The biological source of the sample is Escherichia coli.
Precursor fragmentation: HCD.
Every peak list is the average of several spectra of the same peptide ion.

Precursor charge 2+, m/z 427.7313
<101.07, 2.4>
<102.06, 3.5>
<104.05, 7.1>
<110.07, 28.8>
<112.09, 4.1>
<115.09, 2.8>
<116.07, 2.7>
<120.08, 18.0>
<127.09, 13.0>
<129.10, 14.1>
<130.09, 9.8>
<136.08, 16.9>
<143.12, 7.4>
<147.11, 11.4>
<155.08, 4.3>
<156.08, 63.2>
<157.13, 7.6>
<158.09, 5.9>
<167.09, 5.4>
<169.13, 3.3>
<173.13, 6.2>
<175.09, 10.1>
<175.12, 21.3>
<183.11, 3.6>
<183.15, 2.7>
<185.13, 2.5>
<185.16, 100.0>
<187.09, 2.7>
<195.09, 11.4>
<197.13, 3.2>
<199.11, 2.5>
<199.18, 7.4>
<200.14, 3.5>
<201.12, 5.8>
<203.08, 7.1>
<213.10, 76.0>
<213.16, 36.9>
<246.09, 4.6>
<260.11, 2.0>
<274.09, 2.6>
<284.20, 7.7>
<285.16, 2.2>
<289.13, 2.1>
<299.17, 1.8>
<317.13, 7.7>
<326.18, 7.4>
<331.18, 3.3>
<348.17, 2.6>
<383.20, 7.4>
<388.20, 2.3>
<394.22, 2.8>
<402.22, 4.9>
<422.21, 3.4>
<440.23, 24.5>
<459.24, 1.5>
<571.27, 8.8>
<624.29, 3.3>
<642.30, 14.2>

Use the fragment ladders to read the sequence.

The precursor at m/z 427.7313 with charge 2+ has a neutral mass of 853.448 Da.

The y ladder begins at 19.018 (water plus a proton) and is read from the C-terminus:
y1 156.08: +137.06 = H
y2 213.10: +57.02 = G
y3 326.18: +113.08 = L/I
y4 383.20: +57.02 = G
y5 440.23: +57.03 = G
y6 571.27: +131.04 = M
y7 642.30: +71.03 = A
How far from the last y ion to MH+? 212.16 = a gap that could be L/I + V

The b-ion series, read from the N-terminus, with a start of 1.007 (one proton):
b2 213.16: +212.15 = a gap that could be L/I + V
b3 284.20: +71.04 = A

What the steps support is {212.15}AMGGLGH; they leave the rest open. Mass does not tell L from I, so L stands for either.

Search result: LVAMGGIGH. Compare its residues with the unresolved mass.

212.15 = LV (calculated 212.152)
Its calculated mass is 853.448 Da, and the precursor gives 853.448.

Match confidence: 0.99
Peaks accounted for:
- 104.05: imm. M
- 110.07: imm. H
- 156.08: y1
- 175.09: int. AM-28
- 185.16: a2
- 195.09: y2-18
- 203.08: int. AM
- 213.10: y2
- 213.16: b2
- 246.09: int. MGG
- 260.11: int. AMG
- 284.20: b3
- 285.16: int. GGIG
- 317.13: int. AMGG
- 326.18: y3
- 383.20: y4
- 440.23: y5
- 571.27: y6
- 642.30: y7